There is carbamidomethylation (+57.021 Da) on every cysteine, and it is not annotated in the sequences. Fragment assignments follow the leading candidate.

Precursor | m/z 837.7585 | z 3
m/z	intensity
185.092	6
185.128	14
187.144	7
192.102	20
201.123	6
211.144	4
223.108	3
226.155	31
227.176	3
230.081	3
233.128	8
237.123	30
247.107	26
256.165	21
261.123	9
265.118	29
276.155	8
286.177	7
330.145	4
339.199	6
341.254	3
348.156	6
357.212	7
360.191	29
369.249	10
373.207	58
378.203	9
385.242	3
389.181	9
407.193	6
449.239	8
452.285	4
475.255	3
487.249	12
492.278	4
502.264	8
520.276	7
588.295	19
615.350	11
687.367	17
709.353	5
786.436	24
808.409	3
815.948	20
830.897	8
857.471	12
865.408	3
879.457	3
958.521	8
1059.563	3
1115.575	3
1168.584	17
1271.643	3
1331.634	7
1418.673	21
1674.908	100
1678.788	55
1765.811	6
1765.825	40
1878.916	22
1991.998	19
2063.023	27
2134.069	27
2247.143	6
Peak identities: none made
Top hit: unassigned

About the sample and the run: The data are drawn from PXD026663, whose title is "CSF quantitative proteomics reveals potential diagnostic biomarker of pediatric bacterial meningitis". In terms of species, the sample is from Homo sapiens. Conditions of this sample: material: cerebrospinal fluid. Protease for the digest: trypsin. Acquisition was done on Q Exactive. Peaks come from MaxQuant's processed lists, in which most multiply charged fragments are given as 1+.